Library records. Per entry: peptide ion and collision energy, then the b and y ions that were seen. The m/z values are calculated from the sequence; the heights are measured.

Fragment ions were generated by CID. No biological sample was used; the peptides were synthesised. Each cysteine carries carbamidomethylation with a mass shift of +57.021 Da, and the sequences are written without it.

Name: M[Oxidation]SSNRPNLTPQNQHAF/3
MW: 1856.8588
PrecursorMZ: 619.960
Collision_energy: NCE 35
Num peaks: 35
235.075 3 b_2
237.123 2 y_2
308.646 1 y_5^2
322.107 1 b_3
345.155 1 b_6^2
372.675 1 y_6^2
374.182 5 y_3
402.177 2 b_7^2
421.201 48 y_7^2
436.150 2 b_4
458.719 19 b_8^2
471.725 12 y_8^2
502.241 3 y_4
509.243 83 b_9^2
528.267 2 y_9^2
557.769 5 b_10^2
585.289 2 y_10^2
616.284 1 y_5
633.815 2 y_11^2
678.820 2 b_12^2
711.865 2 y_12^2
742.849 2 b_13^2
744.342 4 y_6
768.887 10 y_13^2
803.346 15 b_7
811.379 3 b_14^2
812.403 30 y_14^2
841.395 100 y_7
846.897 4 b_15^2
855.919 10 y_15^2
916.431 5 b_8
942.443 7 y_8
1017.478 23 b_9
1055.527 1 y_9
1266.623 1 y_11

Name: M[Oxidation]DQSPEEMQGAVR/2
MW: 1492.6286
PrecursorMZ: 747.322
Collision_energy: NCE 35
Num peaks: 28
263.070 6 b_2
274.187 6 y_2
331.176 1 y_6^2
345.224 3 y_3
391.128 11 b_3
402.246 17 y_4
460.219 11 y_8^2
478.160 26 b_4
508.745 5 y_9^2
530.305 17 y_5
552.261 2 y_10^2
575.213 1 b_5
616.290 4 y_11^2
661.345 19 y_6
673.804 1 y_12^2
704.256 6 b_6
790.388 12 y_7
833.298 7 b_7
919.430 3 y_8
964.339 5 b_8
1016.483 100 y_9
1092.397 10 b_9
1103.515 40 y_10
1149.419 1 b_10
1220.456 6 b_11
1231.574 5 y_11
1319.524 10 b_12
1346.600 1 y_12

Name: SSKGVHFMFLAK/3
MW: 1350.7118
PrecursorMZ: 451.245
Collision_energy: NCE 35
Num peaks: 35
147.113 19 y_1
152.087 1 b_3^2
166.121 1 y_3^2
175.071 11 b_2
218.150 9 y_2
230.132 1 b_5^2
239.655 1 y_4^2
298.661 60 b_6^2
303.166 2 b_3
305.175 1 y_5^2
331.234 6 y_3
360.188 2 b_4
372.195 27 b_7^2
378.709 22 y_6^2
437.716 22 b_8^2
447.239 1 y_7^2
459.256 7 b_5
478.302 41 y_4
496.773 3 y_8^2
511.250 19 b_9^2
525.284 58 y_9^2
567.792 35 b_10^2
589.331 100 y_10^2
596.315 52 b_6
603.310 49 b_11^2
609.343 64 y_5
632.847 23 y_11^2
743.383 3 b_7
756.411 68 y_6
874.424 2 b_8
893.470 1 y_7
992.539 1 y_8
1021.492 1 b_9
1049.560 1 y_9
1134.576 2 b_10

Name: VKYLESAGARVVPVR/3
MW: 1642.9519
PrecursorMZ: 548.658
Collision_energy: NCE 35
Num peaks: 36
175.119 1 y_1
186.124 1 y_3^2
228.171 3 b_2
274.187 1 y_2
285.192 1 y_5^2
317.184 1 b_5^2
363.243 1 y_6^2
371.240 1 y_3
391.234 2 b_3
396.219 1 b_7^2
398.761 1 y_7^2
427.272 1 y_8^2
462.791 1 y_9^2
470.309 1 y_4
504.318 1 b_4
506.307 3 y_10^2
538.298 1 b_10^2
569.377 1 y_5
570.828 4 y_11^2
587.833 1 b_11^2
627.370 8 y_12^2
633.361 1 b_5
637.367 1 b_12^2
685.893 1 b_13^2
708.902 100 y_13^2
720.393 1 b_6
725.478 1 y_6
735.427 1 b_14^2
772.949 1 y_14^2
791.430 1 b_7
796.515 1 y_7
848.451 1 b_8
853.537 1 y_8
919.488 1 b_9
924.574 1 y_9
1273.726 1 b_12

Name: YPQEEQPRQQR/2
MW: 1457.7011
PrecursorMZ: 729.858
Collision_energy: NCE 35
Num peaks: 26
261.123 5 b_2
303.178 7 y_2
342.699 3 y_5^2
389.182 13 b_3
406.728 28 y_6^2
431.236 35 y_3
471.249 56 y_7^2
518.225 33 b_4
535.771 52 y_8^2
578.773 5 b_9^2
587.337 6 y_4
599.800 76 y_9^2
642.802 28 b_10^2
647.267 58 b_5
648.326 100 y_10^2
684.390 51 y_5
775.326 29 b_6
812.449 84 y_6
872.378 1 b_7
941.491 44 y_7
1028.480 41 b_8
1070.534 28 y_8
1156.538 12 b_9
1198.592 4 y_9
1284.597 68 b_10
1295.645 1 y_10